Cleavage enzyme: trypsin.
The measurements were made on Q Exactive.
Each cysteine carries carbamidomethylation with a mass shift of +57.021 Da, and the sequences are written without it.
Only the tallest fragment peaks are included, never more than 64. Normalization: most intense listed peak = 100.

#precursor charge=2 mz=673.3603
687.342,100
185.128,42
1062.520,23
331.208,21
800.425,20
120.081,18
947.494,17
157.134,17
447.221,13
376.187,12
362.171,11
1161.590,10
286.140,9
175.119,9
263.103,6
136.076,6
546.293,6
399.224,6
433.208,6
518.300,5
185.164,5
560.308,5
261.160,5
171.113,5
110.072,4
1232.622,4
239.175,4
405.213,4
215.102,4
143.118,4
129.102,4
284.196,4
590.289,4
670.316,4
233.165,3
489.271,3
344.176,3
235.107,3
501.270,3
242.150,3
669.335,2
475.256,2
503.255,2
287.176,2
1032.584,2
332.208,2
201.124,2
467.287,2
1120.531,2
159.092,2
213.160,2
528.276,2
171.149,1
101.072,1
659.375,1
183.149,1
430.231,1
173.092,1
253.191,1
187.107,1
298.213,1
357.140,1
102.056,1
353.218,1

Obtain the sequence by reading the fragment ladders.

The precursor has m/z 673.3603 and charge 2+, which gives a neutral mass of 1344.706 Da.

y series, reading in from the C-terminus, initial value water plus a proton (19.018):
y1 175.119: +156.101 = R
y ion 331.208: +156.089 = a gap, perhaps R, or G + V
y ion 503.255: +172.047 = a gap, perhaps D + G
y ion 590.289: +87.034 = S
y ion 687.342: +97.053 = P
y ion 800.425: +113.083 = L/I
y ion 947.494: +147.069 = F
y ion 1062.520: +115.026 = D
y ion 1161.590: +99.070 = V
y ion 1232.622: +71.032 = A
MH+ - last y ion: 113.09 = L/I

From a start of one proton (1.007), the b ions read from the N-terminal end:
b2 185.128: +184.121 = a gap, perhaps A + L/I
b3 284.196: +99.068 = V
b4 399.224: +115.028 = D
b5 546.293: +147.069 = F
b6 659.375: +113.082 = L/I

These steps get as far as LAVDFLPS[172.047][156.089]R, leaving the gaps open. Any L could be I.

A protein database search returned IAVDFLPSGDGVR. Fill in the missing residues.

- GD: calculated 172.048, observed 172.047
- GV: calculated 156.090, observed 156.089
Peptide mass: 1344.704 Da (calculated).

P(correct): 99%
Peaks accounted for: 120.081 -> immonium F, 143.118 -> int(AV-CO), 157.134 -> a2, 171.113 -> int(AV), 175.119 -> y1, 185.128 -> b2, 187.107 -> int(VD-CO), 215.102 -> int(VD), 233.165 -> int(FL-CO), 235.107 -> int(DF-CO), 261.160 -> int(FL), 263.103 -> int(DF), 284.196 -> b3, 286.140 -> int(AVD), 331.208 -> y3, 344.176 -> y7²⁺, 357.140 -> int(PSGD), 362.171 -> int(VDF), 376.187 -> int(DFL), 399.224 -> b4, 433.208 -> int(AVDF), 475.256 -> int(VDFL), 503.255 -> y5, 518.300 -> a5, 528.276 -> b5-H2O, 546.293 -> b5, 590.289 -> y6, 659.375 -> b6, 669.335 -> y7-H2O, 670.316 -> y7-NH3, 687.342 -> y7, 800.425 -> y8, 947.494 -> y9, 1062.520 -> y10, 1161.590 -> y11, 1232.622 -> y12